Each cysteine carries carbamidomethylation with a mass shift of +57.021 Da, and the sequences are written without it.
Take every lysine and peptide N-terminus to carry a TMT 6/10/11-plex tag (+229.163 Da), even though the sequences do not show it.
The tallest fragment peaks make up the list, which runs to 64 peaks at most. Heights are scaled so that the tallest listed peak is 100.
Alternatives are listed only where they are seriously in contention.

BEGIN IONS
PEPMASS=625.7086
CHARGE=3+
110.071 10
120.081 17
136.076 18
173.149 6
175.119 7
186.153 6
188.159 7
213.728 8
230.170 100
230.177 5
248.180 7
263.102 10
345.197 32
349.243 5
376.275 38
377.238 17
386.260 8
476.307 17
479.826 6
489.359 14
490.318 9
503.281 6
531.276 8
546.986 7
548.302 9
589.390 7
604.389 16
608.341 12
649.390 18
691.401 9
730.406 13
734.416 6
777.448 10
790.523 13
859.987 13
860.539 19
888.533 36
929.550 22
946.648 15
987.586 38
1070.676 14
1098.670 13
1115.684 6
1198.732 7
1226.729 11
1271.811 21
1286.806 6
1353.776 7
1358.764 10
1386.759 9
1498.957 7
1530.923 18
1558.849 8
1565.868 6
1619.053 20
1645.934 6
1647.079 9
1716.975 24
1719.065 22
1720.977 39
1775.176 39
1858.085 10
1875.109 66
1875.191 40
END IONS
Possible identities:
1) DWKPLQCLK (99%)
Mods: only the fixed ones
Formula: C78[13C]12H146N17[15N]3O20S
Theoretical neutral mass: 1874.1057 Da
Matched intensity: 45%
Bond coverage: 7 of 8
Protein's organism: Homo sapiens
Neutral mass: 1874.104 Da
Residues the ladder does not order: P4-L5
Fragment matches: y1 at 376.275 | y2 at 489.359 | y3 at 649.390 | y4 at 777.448 | y6 at 987.586 | y8 at 1530.923 | b1 at 345.197 | b2 at 531.276 | b3 at 888.533 | b5 at 1098.670 | b6 at 1226.729 | b7 at 1386.759 | a2 at 503.281 | a3 at 860.539 | a5 at 1070.676 | a6 at 1198.732 | a7 at 1358.764 | precursor at 1875.109 | tag ion at 230.170

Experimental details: Sample species: Homo sapiens. Digestion enzyme: trypsin. The mass spectrometer was Q Exactive HF-X. Processing: isotope clusters collapsed and converted to charge 1; other peaks left as measured.